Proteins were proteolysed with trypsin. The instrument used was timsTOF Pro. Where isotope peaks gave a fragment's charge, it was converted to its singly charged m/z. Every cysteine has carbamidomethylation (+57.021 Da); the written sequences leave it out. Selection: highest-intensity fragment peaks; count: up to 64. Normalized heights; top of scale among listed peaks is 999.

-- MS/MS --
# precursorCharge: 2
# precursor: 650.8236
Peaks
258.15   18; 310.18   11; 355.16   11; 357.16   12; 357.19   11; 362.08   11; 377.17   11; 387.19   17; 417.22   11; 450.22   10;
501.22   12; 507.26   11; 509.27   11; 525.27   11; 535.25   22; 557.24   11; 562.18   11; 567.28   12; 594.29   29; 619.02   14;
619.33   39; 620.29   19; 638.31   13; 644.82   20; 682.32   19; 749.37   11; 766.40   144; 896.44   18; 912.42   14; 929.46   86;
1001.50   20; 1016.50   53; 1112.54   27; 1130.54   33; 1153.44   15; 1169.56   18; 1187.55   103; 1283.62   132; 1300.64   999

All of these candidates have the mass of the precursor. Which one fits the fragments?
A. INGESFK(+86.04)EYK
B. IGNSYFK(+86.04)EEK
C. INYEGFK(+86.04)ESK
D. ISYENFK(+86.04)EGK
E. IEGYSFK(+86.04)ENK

The answer is IGNSYFK(+86.04)EEK, option B. Matched b and y fragment ions: 4 for A, 10 for B, 2 for C, 2 for D and 3 for E.

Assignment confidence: probable
Explained peaks: 258.15 y2-H2O, 355.16 b4-NH3, 387.19 y3-H2O, 507.26 a5, 525.27 YFK(+86.04) internal, 535.25 b5, 594.29 y9 2+, 619.33 y4, 682.32 b6, 749.37 y5-NH3, 766.40 y5, 896.44 b7, 912.42 y6-NH3, 929.46 y6, 1016.50 y7, 1112.54 y8-H2O, 1130.54 y8, 1169.56 y9-H2O, 1187.55 y9, 1300.64 precursor